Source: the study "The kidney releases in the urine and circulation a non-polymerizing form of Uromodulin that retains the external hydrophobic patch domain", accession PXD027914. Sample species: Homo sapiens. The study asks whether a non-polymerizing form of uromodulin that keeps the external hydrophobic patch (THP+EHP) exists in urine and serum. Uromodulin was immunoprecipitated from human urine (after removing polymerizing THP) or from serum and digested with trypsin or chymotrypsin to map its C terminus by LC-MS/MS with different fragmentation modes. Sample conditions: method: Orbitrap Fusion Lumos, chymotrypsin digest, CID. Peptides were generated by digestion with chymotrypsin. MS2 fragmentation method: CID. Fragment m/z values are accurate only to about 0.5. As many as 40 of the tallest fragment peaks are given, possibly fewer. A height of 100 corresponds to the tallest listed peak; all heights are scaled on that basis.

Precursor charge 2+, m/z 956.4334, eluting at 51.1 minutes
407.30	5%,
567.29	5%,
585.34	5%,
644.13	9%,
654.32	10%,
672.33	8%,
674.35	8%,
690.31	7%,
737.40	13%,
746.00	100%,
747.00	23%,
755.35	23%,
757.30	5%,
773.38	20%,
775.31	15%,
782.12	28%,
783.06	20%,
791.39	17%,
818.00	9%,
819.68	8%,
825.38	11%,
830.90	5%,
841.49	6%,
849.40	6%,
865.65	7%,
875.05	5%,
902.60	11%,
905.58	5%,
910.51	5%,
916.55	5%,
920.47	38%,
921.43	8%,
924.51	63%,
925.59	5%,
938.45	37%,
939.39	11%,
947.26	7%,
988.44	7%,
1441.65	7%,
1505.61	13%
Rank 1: GIC(+57.02)EDLM(+15.99)REQAGEPKY - likely
Measured neutral mass: 1910.852 Da
What each peak is: y3 407.30; y13++ 791.39; b13 1505.61; y7-NH3 775.31